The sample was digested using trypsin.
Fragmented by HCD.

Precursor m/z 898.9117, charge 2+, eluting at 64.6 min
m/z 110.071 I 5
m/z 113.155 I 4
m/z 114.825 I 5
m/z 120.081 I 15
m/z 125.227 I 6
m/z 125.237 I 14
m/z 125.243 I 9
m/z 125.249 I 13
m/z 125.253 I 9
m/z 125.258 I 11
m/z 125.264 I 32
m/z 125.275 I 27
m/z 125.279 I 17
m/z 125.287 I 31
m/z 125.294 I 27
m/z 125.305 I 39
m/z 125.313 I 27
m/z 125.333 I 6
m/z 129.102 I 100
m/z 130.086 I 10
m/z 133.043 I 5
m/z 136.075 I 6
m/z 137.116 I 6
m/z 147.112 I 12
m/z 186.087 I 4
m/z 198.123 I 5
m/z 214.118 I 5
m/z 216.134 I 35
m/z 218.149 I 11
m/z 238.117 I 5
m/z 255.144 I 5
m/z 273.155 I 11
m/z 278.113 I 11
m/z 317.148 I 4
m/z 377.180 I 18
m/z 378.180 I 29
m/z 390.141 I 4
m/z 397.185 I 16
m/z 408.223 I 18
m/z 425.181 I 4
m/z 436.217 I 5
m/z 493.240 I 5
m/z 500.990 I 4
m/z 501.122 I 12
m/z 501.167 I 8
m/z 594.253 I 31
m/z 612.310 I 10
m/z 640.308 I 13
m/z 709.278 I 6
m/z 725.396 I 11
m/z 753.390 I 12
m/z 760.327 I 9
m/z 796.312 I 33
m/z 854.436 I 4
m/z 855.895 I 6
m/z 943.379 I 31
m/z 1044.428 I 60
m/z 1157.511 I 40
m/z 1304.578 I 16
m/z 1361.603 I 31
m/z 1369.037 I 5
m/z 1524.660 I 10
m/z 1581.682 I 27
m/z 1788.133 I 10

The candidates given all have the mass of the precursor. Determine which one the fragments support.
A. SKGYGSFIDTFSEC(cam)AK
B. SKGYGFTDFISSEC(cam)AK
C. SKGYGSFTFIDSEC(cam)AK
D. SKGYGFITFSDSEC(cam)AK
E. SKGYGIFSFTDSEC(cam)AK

It is D, SKGYGFITFSDSEC(cam)AK.

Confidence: very strong
Peak annotations: 120.081 -> imm(F), 129.102 -> y1-H2O, 130.086 -> y1-NH3, 133.043 -> imm(C(cam)), 136.075 -> imm(Y), 147.112 -> y1, 198.123 -> b2-H2O, 216.134 -> b2, 218.149 -> y2, 255.144 -> b3-H2O, 273.155 -> b3, 278.113 -> int GYG, 378.180 -> y3, 408.223 -> a4, 425.181 -> int GYGF, 436.217 -> b4, 493.240 -> b5, 594.253 -> y5, 612.310 -> a6, 640.308 -> b6, 709.278 -> y6, 725.396 -> a7, 753.390 -> b7, 796.312 -> y7, 854.436 -> b8, 943.379 -> y8, 1044.428 -> y9, 1157.511 -> y10, 1304.578 -> y11, 1361.603 -> y12, 1524.660 -> y13, 1581.682 -> y14